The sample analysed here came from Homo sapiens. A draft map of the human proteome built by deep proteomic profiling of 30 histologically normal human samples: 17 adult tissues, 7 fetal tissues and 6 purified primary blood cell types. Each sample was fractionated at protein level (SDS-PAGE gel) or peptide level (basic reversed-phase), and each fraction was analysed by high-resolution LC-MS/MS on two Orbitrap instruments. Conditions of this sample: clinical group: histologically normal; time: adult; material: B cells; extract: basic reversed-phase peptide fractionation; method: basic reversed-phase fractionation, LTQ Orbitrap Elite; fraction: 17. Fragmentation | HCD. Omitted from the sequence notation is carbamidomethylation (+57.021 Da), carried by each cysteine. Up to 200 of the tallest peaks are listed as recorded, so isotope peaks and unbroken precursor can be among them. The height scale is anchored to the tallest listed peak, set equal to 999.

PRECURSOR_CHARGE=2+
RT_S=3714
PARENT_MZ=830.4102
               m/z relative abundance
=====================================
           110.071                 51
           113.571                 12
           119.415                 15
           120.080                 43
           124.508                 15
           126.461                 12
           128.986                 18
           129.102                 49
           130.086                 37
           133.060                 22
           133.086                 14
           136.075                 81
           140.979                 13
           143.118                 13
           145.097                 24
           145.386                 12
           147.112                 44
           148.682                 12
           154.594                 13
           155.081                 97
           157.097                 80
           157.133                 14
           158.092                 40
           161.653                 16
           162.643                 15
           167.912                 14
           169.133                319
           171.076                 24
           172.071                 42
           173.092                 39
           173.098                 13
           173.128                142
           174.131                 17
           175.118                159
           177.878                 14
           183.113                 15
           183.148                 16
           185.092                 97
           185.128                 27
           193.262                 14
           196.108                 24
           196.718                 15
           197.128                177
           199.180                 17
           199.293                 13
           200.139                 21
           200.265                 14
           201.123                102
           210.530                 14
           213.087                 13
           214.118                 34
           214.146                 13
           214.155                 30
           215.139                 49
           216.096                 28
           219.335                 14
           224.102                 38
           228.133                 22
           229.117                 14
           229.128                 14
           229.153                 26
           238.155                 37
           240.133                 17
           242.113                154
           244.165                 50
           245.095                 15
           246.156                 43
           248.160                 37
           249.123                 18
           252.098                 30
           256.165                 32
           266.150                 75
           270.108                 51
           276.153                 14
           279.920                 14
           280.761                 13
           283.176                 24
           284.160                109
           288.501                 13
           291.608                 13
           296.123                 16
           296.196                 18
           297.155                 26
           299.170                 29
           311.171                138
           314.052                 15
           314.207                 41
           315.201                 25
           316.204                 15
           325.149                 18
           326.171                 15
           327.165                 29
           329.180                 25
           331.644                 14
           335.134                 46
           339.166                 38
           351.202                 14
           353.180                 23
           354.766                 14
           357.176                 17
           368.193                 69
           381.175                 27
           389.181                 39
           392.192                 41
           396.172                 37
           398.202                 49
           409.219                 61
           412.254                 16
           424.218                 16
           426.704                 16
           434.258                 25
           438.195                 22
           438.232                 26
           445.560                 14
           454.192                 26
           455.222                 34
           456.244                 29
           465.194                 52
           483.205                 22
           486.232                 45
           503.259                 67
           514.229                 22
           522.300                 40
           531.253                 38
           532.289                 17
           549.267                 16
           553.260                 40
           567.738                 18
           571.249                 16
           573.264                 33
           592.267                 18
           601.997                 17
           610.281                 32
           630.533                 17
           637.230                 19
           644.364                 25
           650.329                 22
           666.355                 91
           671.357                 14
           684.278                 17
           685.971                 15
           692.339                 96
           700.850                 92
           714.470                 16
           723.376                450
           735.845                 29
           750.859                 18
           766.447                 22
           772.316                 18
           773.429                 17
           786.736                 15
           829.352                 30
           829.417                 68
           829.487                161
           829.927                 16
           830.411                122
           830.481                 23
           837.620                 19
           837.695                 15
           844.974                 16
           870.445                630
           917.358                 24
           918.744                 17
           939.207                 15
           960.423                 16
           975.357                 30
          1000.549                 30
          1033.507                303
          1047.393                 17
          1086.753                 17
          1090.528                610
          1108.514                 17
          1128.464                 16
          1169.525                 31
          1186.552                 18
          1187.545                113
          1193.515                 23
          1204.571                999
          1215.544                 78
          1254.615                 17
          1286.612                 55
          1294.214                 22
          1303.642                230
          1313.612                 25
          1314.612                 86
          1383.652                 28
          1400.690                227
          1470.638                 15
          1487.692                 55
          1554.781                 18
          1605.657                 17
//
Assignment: ATSPVNGYFGGSLYAR, almost certain
PTMs: none; Elemental formula: C75H110N20O23; Monoisotopic mass: 1658.8053 Da; Backbone bonds with an ion: 13 of 15; Organism: Homo sapiens; Measured neutral mass: 1658.806 Da
Fragment ions: 120.080 [F immonium]; 136.075 [Y immonium]; 145.097 [a2]; 155.081 [b2-H2O]; 157.097 [internal SP-CO]; 158.092 [y1-NH3]; 169.133 [internal PV-CO]; 172.071 [internal NG]; 173.092 [b2]; 173.128 [internal SL-CO]; 174.131 [internal SL-CO M+1]; 175.118 [y1]; 183.113 [internal SL-H2O]; 185.092 [internal SP]; 197.128 [internal PV]; 201.123 [internal SL]; 214.118 [internal VN]; 229.128 [y2-NH3]; 242.113 [b3-H2O]; 246.156 [y2]; 266.150 [internal SPV-H2O]; 284.160 [internal SPV]; 311.171 [internal PVN]; 329.180 [a4]; 335.134 [internal NGY]; 339.166 [b4-H2O]; 357.176 [b4]; 368.193 [internal PVNG]; 392.192 [y3-NH3]; 398.202 [internal SPVN]; 409.219 [y3]; 438.232 [b5-H2O]; 456.244 [b5]; 522.300 [y4]; 531.253 [internal PVNGY]; 553.260 [b6-NH3]; 610.281 [b7-NH3]; 666.355 [y6]; 692.339 [y13-NH3++]; 700.850 [y13++]; 723.376 [y7]; 735.845 [y14-NH3++]; 830.411 [precursor++]; 870.445 [y8]; 1033.507 [y9]; 1090.528 [y10]; 1186.552 [y11-H2O]; 1187.545 [y11-NH3]; 1204.571 [y11]; 1286.612 [y12-NH3]; 1303.642 [y12]; 1400.690 [y13]